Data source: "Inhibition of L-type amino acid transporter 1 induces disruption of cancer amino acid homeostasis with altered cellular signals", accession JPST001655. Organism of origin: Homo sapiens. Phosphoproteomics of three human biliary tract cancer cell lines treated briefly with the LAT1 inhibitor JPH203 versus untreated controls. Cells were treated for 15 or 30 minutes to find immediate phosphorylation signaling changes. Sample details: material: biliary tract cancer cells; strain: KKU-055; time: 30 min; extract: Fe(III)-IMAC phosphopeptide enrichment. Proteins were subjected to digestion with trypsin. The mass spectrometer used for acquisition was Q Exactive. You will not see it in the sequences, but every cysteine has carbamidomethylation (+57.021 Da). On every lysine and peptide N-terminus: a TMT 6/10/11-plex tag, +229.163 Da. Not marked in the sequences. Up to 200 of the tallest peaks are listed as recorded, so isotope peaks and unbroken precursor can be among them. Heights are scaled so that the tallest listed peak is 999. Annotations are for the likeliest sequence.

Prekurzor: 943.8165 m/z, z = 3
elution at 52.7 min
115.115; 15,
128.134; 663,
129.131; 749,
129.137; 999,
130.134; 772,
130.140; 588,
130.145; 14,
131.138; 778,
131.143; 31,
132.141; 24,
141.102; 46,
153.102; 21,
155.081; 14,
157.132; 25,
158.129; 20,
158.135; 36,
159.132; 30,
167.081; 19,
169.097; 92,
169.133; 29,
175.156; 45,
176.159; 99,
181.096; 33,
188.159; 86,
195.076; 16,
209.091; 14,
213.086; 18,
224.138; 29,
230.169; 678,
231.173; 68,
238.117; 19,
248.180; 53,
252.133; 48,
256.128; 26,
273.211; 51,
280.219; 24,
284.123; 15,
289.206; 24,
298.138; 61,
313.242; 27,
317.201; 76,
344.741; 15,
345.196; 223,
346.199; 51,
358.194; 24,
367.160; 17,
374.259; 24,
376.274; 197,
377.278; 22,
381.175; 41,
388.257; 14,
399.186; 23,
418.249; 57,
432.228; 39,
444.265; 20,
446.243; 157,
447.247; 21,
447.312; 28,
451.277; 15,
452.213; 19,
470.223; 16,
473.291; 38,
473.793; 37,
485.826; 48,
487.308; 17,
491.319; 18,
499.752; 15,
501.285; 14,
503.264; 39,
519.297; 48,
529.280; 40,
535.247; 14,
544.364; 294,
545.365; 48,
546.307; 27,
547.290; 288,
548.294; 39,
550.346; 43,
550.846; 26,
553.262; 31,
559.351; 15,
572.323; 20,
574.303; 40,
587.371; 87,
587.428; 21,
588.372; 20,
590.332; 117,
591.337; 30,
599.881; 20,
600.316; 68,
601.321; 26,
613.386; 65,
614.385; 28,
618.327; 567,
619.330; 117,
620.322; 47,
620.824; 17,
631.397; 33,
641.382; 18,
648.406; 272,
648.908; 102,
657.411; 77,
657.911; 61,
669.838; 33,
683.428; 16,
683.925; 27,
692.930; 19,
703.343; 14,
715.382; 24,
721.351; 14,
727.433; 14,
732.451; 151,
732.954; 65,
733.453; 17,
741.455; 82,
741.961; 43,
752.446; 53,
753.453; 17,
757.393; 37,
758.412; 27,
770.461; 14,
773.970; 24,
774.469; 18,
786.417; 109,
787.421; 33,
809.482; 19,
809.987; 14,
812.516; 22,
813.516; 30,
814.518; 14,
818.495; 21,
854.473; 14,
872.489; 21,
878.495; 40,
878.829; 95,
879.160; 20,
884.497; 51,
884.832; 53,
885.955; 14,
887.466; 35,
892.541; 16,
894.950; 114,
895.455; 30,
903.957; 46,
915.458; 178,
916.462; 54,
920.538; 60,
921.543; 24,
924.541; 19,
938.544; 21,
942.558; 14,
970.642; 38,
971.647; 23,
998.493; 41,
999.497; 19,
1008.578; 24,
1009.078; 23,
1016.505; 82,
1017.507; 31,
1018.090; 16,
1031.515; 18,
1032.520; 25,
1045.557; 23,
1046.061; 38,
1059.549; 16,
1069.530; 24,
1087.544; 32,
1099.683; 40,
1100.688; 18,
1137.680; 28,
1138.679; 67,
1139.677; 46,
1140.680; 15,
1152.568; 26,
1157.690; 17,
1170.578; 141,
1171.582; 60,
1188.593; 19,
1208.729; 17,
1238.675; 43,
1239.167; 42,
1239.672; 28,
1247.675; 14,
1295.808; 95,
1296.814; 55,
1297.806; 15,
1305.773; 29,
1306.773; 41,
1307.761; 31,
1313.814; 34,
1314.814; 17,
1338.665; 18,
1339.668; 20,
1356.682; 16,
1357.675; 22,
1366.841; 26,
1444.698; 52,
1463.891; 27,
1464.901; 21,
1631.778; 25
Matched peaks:
376.274,y1 +K
447.312,y2 +A
544.364,y3 +P
317.201,b1 +S
446.243,b2 +E
547.290,b3 +T
618.327,b4 +A
715.382,b5 +P
786.417,b6 +A
915.458,b7 +E
1016.505,b8 +T
1087.544,b9 +A
613.386,y4-H3PO4
970.642,y5-H3PO4
485.826,y5-H3PO4^2
1099.683,y6-H3PO4
550.346,y6-H3PO4^2
590.332,y6-H2O^2
599.881,y7-H3PO4^2
1295.808,y8-H3PO4
648.406,y8-H3PO4^2
1366.841,y9-H3PO4
683.925,y9-H3PO4^2
1463.891,y10-H3PO4
732.451,y10-H3PO4^2
529.280,b3-H2O
600.316,b4-H2O
998.493,b8-H2O
1069.530,b9-H2O
1170.578,b10-H3PO4
1338.665,b12-H3PO4
289.206,a1
418.249,a2
519.297,a3
887.466,a7
1059.549,a9
141.102,internal AP-CO
169.097,internal AP
298.138,internal PAE
399.186,internal ETAP
470.223,internal PAETA
487.308,internal EK
683.428,internal PVEK
230.169,whole tag
128.134,reporter
129.131,reporter
129.137,reporter
130.134,reporter
130.140,reporter
130.145,reporter
131.138,reporter
131.143,reporter
132.141,reporter iso1
231.173,whole tag iso1
377.278,y1 iso1
447.247,b2 iso1
545.365,y3 iso1
548.294,b3 iso1
550.846,y6-H3PO4^2 iso1
601.321,b4-H2O iso1
614.385,y4-H3PO4 iso1
619.330,b4 iso1
648.908,y8-H3PO4^2 iso1
732.954,y10-H3PO4^2 iso1
733.453,y10-H3PO4^2 iso2
787.421,b6 iso1
916.462,b7 iso1
971.647,y5-H3PO4 iso1
999.497,b8-H2O iso1
1017.507,b8 iso1
1100.688,y6-H3PO4 iso1
1171.582,b10-H3PO4 iso1
1296.814,y8-H3PO4 iso1
1339.668,b12-H3PO4 iso1
1464.901,y10-H3PO4 iso1
Proposed peptides:
  SETAPAETAT[+79.9663]PAPVEKS[+79.9663]PAK (almost certain)
Elemental formula: C109[13C]12H202N25[15N]3O44P2 | Mass error: +2.1 ppm | Intensity explained: 71% | Protein: Histone H1.5 (H1-5, P16401) | Precursor neutral mass: 2828.428 Da